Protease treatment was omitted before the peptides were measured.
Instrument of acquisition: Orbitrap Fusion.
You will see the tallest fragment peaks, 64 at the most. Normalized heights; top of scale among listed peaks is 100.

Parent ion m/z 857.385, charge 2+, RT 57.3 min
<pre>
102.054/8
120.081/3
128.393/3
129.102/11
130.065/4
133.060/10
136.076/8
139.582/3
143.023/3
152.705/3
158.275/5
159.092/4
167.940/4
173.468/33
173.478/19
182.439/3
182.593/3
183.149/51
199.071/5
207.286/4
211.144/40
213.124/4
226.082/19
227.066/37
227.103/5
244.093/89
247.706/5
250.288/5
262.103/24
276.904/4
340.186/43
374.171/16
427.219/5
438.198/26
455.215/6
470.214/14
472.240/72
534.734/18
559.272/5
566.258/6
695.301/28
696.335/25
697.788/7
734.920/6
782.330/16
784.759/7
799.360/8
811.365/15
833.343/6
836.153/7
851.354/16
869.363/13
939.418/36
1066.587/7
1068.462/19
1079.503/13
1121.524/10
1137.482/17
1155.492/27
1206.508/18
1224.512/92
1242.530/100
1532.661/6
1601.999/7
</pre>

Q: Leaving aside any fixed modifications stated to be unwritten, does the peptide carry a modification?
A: Modifications to report: none.

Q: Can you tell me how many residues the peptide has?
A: Length: 15 residues.

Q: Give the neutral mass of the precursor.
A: (m/z − 1.00728) × 2 = 1712.755 Da.

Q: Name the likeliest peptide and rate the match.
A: FPEPPQDQESSPIEN
How sure: secure
Alternative assignments: none

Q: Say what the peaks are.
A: imm. E = 102.054, imm. F = 120.081, y1 = 133.060, internal PI-CO = 183.149, internal PI = 211.144, internal PE = 227.103, y2-H2O = 244.093, y2 = 262.103, internal PIE = 340.186, b3 = 374.171, internal SPIE = 427.219, internal PPQD = 438.198, y4-NH3 = 455.215, y4 = 472.240, y5 = 559.272, internal PPQDQ = 566.258, internal PPQDQE = 695.301, b6 = 696.335, b7 = 811.365, b8 = 939.418, b9 = 1068.462, b10-H2O = 1137.482, b10 = 1155.492, b11-H2O = 1224.512, b11 = 1242.530

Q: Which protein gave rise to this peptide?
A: B-lymphocyte antigen CD20 (MS4A1, P11836), residues 279 to 293.

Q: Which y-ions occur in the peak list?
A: y1, y2, y4 and y5.